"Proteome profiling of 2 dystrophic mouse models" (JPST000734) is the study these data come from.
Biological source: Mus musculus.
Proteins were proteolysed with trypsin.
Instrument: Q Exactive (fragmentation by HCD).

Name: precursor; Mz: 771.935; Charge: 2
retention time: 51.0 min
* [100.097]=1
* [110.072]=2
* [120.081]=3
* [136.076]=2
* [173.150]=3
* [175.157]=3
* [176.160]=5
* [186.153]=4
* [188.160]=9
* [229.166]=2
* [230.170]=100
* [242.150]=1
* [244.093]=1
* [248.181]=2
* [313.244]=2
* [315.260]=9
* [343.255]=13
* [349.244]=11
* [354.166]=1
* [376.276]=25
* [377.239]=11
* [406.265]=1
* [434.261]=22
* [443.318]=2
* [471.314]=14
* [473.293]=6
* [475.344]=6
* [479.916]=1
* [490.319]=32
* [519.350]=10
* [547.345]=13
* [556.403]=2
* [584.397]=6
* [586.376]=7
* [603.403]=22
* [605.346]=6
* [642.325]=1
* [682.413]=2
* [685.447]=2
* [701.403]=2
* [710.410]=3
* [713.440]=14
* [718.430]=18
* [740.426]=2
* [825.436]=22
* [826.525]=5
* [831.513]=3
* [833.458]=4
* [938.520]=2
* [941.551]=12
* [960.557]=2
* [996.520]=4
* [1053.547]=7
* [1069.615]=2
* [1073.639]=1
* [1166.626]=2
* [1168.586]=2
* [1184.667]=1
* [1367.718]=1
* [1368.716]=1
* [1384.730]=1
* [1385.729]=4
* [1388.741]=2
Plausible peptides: {"(+229.16)-FGIYDIDNK(+229.16)": "confident, 99%"}
Molecular formula: C66[13C]8H113N13[15N]2O20
Backbone bonds with an ion: 8 of 8
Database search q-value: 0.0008
Precursor neutral mass: 1541.855 Da
Stretches of unproven order: none
Peak annotations:
| m/z | ion |
|---|---|
| 120.081 | F immonium |
| 136.076 | Y immonium |
| 230.170 | intact tag |
| 349.244 | a1 |
| 376.276 | y1 |
| 377.239 | b1 |
| 406.265 | a2 |
| 434.261 | b2 |
| 473.293 | y2-NH3 |
| 490.319 | y2 |
| 519.350 | a3 |
| 547.345 | b3 |
| 605.346 | y3 |
| 682.413 | a4 |
| 701.403 | y4-NH3 |
| 710.410 | b4 |
| 718.430 | y4 |
| 825.436 | b5 |
| 833.458 | y5 |
| 938.520 | b6 |
| 996.520 | y6 |
| 1053.547 | b7 |
| 1166.626 | y8 |